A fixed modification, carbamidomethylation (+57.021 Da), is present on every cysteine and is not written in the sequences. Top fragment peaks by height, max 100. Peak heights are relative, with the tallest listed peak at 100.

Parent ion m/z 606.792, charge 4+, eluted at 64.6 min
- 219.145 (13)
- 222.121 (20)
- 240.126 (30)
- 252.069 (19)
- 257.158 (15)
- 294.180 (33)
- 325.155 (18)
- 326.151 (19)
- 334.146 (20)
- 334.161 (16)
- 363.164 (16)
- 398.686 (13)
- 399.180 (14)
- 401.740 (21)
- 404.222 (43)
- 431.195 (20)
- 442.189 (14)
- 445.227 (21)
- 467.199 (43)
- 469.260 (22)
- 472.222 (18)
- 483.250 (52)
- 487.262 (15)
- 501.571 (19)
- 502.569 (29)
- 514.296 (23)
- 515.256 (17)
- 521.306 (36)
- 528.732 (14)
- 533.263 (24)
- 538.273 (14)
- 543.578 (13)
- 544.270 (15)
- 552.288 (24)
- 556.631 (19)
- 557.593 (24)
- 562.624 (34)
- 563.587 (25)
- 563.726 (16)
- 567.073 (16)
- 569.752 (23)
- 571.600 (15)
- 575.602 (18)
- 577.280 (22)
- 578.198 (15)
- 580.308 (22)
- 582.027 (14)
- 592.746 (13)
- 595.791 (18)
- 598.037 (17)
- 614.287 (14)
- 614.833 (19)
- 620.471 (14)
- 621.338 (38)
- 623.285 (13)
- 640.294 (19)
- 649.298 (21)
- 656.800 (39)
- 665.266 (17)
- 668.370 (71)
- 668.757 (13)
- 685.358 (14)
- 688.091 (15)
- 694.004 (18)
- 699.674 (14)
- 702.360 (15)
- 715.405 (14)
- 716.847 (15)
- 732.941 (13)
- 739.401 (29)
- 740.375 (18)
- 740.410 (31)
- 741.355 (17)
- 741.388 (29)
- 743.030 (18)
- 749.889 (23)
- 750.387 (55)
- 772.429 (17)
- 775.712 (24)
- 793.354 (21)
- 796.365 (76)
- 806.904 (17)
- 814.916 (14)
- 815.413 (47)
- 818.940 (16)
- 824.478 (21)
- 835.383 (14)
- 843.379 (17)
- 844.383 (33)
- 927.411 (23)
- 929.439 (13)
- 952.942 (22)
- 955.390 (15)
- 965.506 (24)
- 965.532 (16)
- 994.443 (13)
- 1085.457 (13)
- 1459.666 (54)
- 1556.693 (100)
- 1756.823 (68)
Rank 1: TPMHISEMEQKFPEAFVQFK, probability 99%
Elemental formula: C111H166N26O31S2 | Monoisotopic mass: 2423.1654 Da | Intensity explained: 34% | Backbone bonds with an ion: 13 of 19 | Observed mass: 2423.139 Da | Order taken from the database: T1-H4, I5-S6, V17-Q18, F19-K20
Explained peaks:
m/z 294.180: y2
m/z 521.306: y4
m/z 668.370: y5
m/z 739.401: y6
m/z 965.506: y8
m/z 483.250: y8++
m/z 814.916: y13++
m/z 467.199: b4
m/z 334.161: b6++
m/z 796.365: b7
m/z 398.686: b7++
m/z 927.411: b8
m/z 528.732: b9++
m/z 592.746: b10++
m/z 656.800: b11++
m/z 1459.666: b12
m/z 1556.693: b13
m/z 843.379: b14++
m/z 1756.823: b15
m/z 740.375: y12-H2O++
m/z 649.298: b6-H2O
m/z 325.155: b6-H2O++
m/z 544.270: internal-PEAFV

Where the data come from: Digest: trypsin.